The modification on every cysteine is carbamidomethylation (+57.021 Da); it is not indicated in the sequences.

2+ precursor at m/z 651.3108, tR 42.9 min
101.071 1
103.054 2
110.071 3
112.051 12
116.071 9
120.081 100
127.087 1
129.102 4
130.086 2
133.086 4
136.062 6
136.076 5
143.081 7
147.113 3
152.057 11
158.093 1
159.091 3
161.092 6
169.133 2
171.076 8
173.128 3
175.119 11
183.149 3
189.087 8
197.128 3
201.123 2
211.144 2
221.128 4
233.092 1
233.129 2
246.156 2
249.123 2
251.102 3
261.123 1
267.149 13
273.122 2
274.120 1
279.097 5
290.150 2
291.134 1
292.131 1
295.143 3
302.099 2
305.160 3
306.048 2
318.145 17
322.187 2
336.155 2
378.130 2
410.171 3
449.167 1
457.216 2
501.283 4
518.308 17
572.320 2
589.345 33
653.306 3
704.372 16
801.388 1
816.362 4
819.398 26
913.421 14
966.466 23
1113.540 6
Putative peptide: STFFDDAPVFR
Posterior probability: 99%
Modifications: none
Elemental formula: C61H84N14O18
Monoisotopic mass: 1300.6088 Da
Precursor error: -1.3 ppm
Backbone bonds with an ion: 8 of 10
Source protein: Pre-mRNA-splicing factor ATP-dependent RNA helicase DHX16 (DHX16, O60231)
Location: 561-571
Observed mass: 1300.607 Da
Annotation: F immonium 120.08, y(5) 589.35, y(7) 819.40, y(8) 966.47, y(4) 518.31, b(3)-H2O 318.15, y(6) 704.37, int. FF-CO 267.15, y(1) 175.12, b(2)-H2O 171.08, b(2) 189.09, a(2) 161.09, y(9) 1113.54, y(4)-NH3 501.28, int. TF-CO 221.13, int. FF 295.14, int. PV 197.13, int. FFD 410.17, y(2)-NH3 305.16, y(2) 322.19, int. FDD 378.13, b(3) 336.16, int. TF 249.12, int. PV-CO 169.13, y(5)-NH3 572.32, int. DDA 302.10, int. FDDA 449.17, y(1)-NH3 158.09, y(7)-H2O 801.39

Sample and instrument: The sample derives from Homo sapiens. Fragmented using HCD.